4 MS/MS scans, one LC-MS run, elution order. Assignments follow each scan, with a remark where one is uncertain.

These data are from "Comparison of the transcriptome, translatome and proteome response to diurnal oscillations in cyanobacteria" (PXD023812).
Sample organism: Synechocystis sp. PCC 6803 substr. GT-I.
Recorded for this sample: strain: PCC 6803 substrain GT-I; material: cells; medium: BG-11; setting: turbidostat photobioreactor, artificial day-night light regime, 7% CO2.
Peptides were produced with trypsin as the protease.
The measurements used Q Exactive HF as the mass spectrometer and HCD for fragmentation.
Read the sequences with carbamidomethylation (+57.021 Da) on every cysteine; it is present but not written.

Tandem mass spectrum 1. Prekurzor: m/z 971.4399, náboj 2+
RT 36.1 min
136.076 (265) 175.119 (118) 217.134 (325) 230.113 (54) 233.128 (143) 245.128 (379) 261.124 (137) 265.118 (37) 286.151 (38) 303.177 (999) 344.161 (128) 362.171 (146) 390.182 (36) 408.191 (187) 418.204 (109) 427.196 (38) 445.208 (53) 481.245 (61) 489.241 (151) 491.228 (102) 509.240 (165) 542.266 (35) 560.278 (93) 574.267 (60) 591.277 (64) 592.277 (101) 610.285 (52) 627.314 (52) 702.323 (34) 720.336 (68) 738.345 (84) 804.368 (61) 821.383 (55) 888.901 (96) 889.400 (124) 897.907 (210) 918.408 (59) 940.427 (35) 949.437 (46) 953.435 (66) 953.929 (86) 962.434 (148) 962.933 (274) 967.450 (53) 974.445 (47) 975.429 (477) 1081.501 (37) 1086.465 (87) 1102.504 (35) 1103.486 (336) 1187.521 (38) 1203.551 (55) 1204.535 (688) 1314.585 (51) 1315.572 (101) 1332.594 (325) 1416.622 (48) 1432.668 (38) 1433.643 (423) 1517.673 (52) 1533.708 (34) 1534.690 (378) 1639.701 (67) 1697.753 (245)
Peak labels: 136.076 (immonium Y), 175.119 (y(1)), 217.134 (a(2)), 230.113 (TQ internal), 233.128 (PY-CO internal), 245.128 (b(2)), 261.124 (PY internal), 265.118 (YT internal), 286.151 (y(2)-NH3), 303.177 (y(2)), 344.161 (PYT-H2O internal), 362.171 (PYT internal), 390.182 (b(3)-H2O), 408.191 (b(3)), 418.204 (y(3)), 481.245 (a(4)), 489.241 (y(4)), 491.228 (b(4)-H2O), 509.240 (b(4)), 542.266 (y(5)-H2O), 560.278 (y(5)), 591.277 (PYTTQ internal), 592.277 (b(5)-H2O), 610.285 (b(5)), 720.336 (b(6)-H2O), 738.345 (b(6)), 804.368 (y(7)), 821.383 (b(7)-H2O), 888.901 (y(16)-H2O++), 889.400 (y(16)-NH3++), 897.907 (y(16)++), 918.408 (y(8)), 949.437 (b(8)-H2O), 962.434 (precursor-H2O++), 962.933 (precursor-NH3++), 967.450 (b(8)), 975.429 (y(9)), 1086.465 (y(10)-NH3), 1103.486 (y(10)), 1204.535 (y(11)), 1314.585 (y(12)-H2O), 1315.572 (y(12)-NH3), 1332.594 (y(12)), 1416.622 (y(13)-NH3), 1433.643 (y(13)), 1517.673 (y(14)-NH3), 1534.690 (y(14)), 1639.701 (b(15)), 1697.753 (y(15))
Match: FPYTTQTQGNN[Ammonia-loss]FAADQR - 60%; FPYTTQTQGN[Ammonia-loss]NFAADQR - 10%
The doubt is over which residue is modified.
Observed mass: 1940.865 Da

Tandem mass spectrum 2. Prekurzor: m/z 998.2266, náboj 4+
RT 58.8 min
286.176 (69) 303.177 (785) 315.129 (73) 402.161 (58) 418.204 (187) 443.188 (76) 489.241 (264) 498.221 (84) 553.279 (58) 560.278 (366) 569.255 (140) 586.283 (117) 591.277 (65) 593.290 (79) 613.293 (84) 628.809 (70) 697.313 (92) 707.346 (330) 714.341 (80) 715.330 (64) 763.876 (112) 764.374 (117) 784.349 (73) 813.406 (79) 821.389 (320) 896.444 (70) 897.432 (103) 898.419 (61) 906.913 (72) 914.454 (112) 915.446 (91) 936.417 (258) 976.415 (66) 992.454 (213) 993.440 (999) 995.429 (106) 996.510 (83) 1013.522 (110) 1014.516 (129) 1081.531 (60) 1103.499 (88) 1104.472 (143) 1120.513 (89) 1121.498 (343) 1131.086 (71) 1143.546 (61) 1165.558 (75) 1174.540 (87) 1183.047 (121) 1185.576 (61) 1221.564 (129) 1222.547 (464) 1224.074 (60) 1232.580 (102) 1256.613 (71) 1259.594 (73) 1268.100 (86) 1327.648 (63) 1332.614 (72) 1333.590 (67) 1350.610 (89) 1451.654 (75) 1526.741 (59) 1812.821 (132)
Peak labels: 286.176 (b(3)), 303.177 (y(2)), 315.129 (ADQ internal), 402.161 (TDNA internal), 418.204 (y(3)), 489.241 (y(4)), 498.221 (b(5)-NH3), 553.279 (YNKF internal), 560.278 (y(5)), 569.255 (b(6)-NH3), 586.283 (b(6)), 591.277 (PYTTQ internal), 697.313 (b(7)-NH3), 707.346 (y(6)), 714.341 (b(7)), 784.349 (b(8)-NH3), 821.389 (y(7)), 896.444 (b(9)-H2O), 897.432 (b(9)-NH3), 906.913 (y(16)++), 914.454 (b(9)), 936.417 (y(8)), 976.415 (y(9)-NH3), 993.440 (y(9)), 1013.522 (b(10)), 1104.472 (y(10)-NH3), 1121.498 (y(10)), 1174.540 (y(20)-NH3++), 1183.047 (y(20)++), 1185.576 (b(12)), 1222.547 (y(11)), 1224.074 (y(21)-NH3++), 1232.580 (y(21)++), 1256.613 (b(13)), 1259.594 (y(22)-NH3++), 1268.100 (y(22)++), 1327.648 (b(14)), 1350.610 (y(12)), 1451.654 (y(13)), 1526.741 (b(16)), 1812.821 (y(16))
Match: ALTDNAQSLVN[Deamidated]GAAQAVYNKFPYTTQTQGN[Deamidated]NFAADQR - 70%; ALTDNAQ[Deamidated]SLVNGAAQAVYNKFPYTTQTQGN[Deamidated]NFAADQR - 10%
The doubt is over which residue is modified.
Observed mass: 3988.877 Da

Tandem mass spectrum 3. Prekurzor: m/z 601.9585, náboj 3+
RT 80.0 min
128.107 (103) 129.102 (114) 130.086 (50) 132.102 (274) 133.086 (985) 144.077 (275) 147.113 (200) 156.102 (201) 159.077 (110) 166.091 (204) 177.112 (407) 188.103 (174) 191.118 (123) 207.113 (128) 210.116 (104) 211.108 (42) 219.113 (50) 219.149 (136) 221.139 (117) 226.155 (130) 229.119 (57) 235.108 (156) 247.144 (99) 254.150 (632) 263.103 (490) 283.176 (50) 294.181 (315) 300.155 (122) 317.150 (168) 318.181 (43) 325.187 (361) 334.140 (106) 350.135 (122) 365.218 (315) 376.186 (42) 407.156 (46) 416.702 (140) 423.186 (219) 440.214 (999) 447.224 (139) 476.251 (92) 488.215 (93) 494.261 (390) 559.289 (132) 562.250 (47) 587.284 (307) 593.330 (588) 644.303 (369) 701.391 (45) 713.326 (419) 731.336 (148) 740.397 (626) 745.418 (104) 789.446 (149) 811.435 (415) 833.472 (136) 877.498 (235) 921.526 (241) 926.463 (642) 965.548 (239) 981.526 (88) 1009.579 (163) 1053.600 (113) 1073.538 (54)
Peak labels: 129.102 (y(1)-H2O), 130.086 (y(1)-NH3), 147.113 (y(1)), 191.118 (AF-CO internal), 207.113 (SF-CO internal), 211.108 (VE-H2O internal), 219.113 (AF internal), 219.149 (FV-CO internal), 226.155 (a(2)), 229.119 (VE internal), 235.108 (SF internal), 247.144 (FV internal), 254.150 (b(2)), 263.103 (DF internal), 294.181 (y(2)), 300.155 (VEA internal), 318.181 (AFV internal), 325.187 (b(3)), 334.140 (ADF internal), 350.135 (SFD internal), 365.218 (y(3)), 376.186 (FVE internal), 407.156 (DFGS internal), 423.186 (b(4)-NH3), 440.214 (b(4)), 447.224 (AFVE internal), 476.251 (y(4)-H2O), 494.261 (y(4)), 559.289 (a(5)), 587.284 (b(5)), 593.330 (y(5)), 644.303 (b(6)), 713.326 (b(7)-H2O), 731.336 (b(7)), 740.397 (y(6)), 811.435 (y(7)), 926.463 (y(8)), 1073.538 (y(9))
Match: [Delta:H(2)C(2)]-INADFGSFDAFVEAFK - 90%
PTMs: an acetaldehyde adduct on the N-terminus; Mass error: +1.2 ppm; Backbone bonds with an ion: 14 of 15; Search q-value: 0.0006; Source protein: Superoxide dismutase [Fe] (sodB, P77968); Observed mass: 1802.854 Da

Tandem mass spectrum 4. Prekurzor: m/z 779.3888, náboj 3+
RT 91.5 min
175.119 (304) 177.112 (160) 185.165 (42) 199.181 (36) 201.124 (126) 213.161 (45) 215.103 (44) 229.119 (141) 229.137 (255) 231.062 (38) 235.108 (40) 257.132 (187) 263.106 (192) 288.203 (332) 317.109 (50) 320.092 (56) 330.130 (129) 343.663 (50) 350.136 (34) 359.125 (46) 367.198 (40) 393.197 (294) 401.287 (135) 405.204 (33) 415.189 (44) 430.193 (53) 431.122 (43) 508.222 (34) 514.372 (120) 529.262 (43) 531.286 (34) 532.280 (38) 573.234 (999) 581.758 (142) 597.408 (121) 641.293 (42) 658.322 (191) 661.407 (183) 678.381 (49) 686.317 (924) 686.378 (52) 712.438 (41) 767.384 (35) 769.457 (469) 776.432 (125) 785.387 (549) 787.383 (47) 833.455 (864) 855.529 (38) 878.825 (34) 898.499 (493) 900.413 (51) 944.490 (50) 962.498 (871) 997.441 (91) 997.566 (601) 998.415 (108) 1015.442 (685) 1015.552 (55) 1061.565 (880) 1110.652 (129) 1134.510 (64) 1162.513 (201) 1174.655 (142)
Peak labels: 175.119 (y(1)), 185.165 (LV-CO internal), 201.124 (DL-CO internal), 213.161 (LV internal), 215.103 (VD internal), 229.119 (DL internal), 229.137 (a(2)), 231.062 (DD internal), 257.132 (b(2)), 288.203 (y(2)), 317.109 (SND internal), 320.092 (GDM[Oxidation] internal), 330.130 (VDD internal), 401.287 (y(3)), 430.193 (SNDL internal), 514.372 (y(4)), 531.286 (y(9)++), 573.234 (b(5)), 597.408 (y(5)-CH4SO), 658.322 (a(6)), 661.407 (y(5)), 686.317 (b(6)), 712.438 (y(6)-CH4SO), 769.457 (y(7)-CH4SO), 776.432 (y(6)), 785.387 (b(7)), 833.455 (y(7)), 898.499 (y(8)-CH4SO), 900.413 (b(8)), 944.490 (y(8)-H2O), 962.498 (y(8)), 997.566 (y(9)-CH4SO), 998.415 (b(9)-NH3), 1015.442 (b(9)), 1061.565 (y(9)), 1110.652 (y(10)-CH4SO), 1134.510 (a(10)), 1162.513 (b(10)), 1174.655 (y(10))
Match: [Delta:H(2)C(2)]-VMSNDLVDDFIVEGDM[Oxidation]LILR - 80%
Observed mass: 2335.145 Da